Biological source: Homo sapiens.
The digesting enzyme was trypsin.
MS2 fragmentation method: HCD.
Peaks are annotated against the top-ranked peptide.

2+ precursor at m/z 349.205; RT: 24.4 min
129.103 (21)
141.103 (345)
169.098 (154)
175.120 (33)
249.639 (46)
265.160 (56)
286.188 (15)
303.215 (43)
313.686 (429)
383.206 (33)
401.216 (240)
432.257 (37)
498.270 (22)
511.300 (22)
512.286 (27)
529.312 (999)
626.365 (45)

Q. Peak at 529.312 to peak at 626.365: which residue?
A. The residue mass of proline (P) is 97.053, which matches the gap of 97.053.

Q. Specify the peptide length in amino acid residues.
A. Residue count: 6.

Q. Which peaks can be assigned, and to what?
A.
175.12 y1 +R
401.22 y3 +PE
529.31 y4 +K
265.16 y4(2+)
626.37 y5 +P
313.69 y5(2+)
169.10 b2 +AP
383.21 y3-H2O
511.30 y4-H2O
512.29 y4-NH3
141.10 a2

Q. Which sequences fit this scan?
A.
#1 APKPER (prob. 0.95)

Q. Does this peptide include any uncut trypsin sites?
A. The peptide contains none.

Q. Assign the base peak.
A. m/z 529.312 is identified as y4, representing the last 4 residues (KPER), charge 1+.

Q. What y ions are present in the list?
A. y1, y3, y4 and y5.

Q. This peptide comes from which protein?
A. RNA polymerase-associated protein CTR9 homolog (CTR9, Q6PD62), residues 994 to 999.